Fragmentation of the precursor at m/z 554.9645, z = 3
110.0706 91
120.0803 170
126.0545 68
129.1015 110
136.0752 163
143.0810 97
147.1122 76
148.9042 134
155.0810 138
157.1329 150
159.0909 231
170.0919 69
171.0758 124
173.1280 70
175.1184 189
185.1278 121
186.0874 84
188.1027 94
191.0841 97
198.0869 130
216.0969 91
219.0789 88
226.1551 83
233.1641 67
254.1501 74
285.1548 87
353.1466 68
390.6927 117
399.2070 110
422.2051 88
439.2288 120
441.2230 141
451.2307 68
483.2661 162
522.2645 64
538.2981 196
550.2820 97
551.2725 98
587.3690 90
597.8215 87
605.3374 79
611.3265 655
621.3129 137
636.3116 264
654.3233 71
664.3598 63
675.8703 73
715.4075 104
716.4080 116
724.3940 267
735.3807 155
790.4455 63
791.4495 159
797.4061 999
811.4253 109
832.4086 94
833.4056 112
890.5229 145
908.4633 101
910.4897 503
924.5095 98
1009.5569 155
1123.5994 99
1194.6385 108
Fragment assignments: imm H (110.07) | internal PG (155.08) | imm W (159.09) | y1 (175.12) | internal AN (186.09) | a2 (188.10) | b2-18 (198.09) | b2 (216.10) | internal PGV (254.15) | a3 (285.15) | b4-17 (353.15) | y6-17^2 (390.69) | y6^2 (399.21) | internal PGVAN (439.23) | y3 (441.22) | b5-18 (451.23) | y13^3 (483.27) | b6-18 (522.26) | internal PGVANV (538.30) | y10^2 (597.82) | y5 (611.33) | b7-18 (636.31) | b7 (654.32) | y12^2 (675.87) | y13^2 (724.39) | b8-18 (735.38) | y6 (797.41) | y7 (910.49) | y8 (1009.56) | y9 (1123.60) | y10 (1194.64)
Best candidate: QSPGVANVLWGLHER
P(correct): 0.99
Elemental formula: C74H115N23O21
Calculated mass: 1661.8638 Da
Precursor mass error: +4.7 ppm
Protein's organism: Toxoplasma gondii
Residues whose order the peaks leave open: Q1-S2, G4-V5, G11-L12, H13-E14

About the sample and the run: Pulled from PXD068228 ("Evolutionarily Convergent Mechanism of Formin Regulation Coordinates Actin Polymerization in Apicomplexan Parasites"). Derived from Toxoplasma gondii ME49. Experimental condition: strain: ME49; extract: in-gel tryptic digest. Proteins were proteolysed with trypsin. Tandem mass spectra were obtained on Orbitrap Eclipse.